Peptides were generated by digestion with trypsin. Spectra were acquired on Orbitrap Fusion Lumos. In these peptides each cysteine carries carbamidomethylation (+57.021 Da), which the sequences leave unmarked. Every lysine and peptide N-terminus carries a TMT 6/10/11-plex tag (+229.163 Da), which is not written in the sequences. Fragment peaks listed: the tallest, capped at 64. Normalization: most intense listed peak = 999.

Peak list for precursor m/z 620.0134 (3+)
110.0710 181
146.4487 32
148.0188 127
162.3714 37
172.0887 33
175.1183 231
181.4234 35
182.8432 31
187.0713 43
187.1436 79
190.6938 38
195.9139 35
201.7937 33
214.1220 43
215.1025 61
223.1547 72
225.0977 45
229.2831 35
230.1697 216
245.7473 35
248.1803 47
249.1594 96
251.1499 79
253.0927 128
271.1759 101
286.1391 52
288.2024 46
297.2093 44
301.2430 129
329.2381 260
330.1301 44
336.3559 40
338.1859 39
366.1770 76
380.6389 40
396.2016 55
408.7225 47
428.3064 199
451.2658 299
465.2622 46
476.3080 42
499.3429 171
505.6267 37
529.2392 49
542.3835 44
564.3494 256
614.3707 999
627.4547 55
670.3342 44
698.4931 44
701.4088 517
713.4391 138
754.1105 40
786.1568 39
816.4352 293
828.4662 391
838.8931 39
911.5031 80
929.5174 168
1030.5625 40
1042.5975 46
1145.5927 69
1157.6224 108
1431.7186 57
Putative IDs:
1. VVADVDTLDHLYLR - 99%
Modifications: only the fixed ones
Elemental formula: C81[13C]4H137N20[15N]O25
Explained intensity: 80%
Cleavages seen: 13 of 13
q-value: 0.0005
Measured neutral mass: 1857.018 Da
Residues the ladder does not order: none
Interpreted peaks:
ion	m/z
imm H	110.0710
y1	175.1183
int. AD	187.0713
int. DV	215.1025
int. HL-CO	223.1547
int. DH-CO	225.0977
tag ion	230.1697
int. HL	251.1499
int. DH	253.0927
y2-NH3	271.1759
int. VAD	286.1391
y2	288.2024
a1	301.2430
b1	329.2381
int. DVD	330.1301
int. LDH	366.1770
y6²⁺	408.7225
b2	428.3064
y3	451.2658
y7²⁺	465.2622
b3	499.3429
int. DHLY	529.2392
y4	564.3494
b4	614.3707
y5	701.4088
b5	713.4391
y6	816.4352
b6	828.4662
b7-H2O	911.5031
b7	929.5174
y8	1030.5625
b8	1042.5975
y9	1145.5927
b9	1157.6224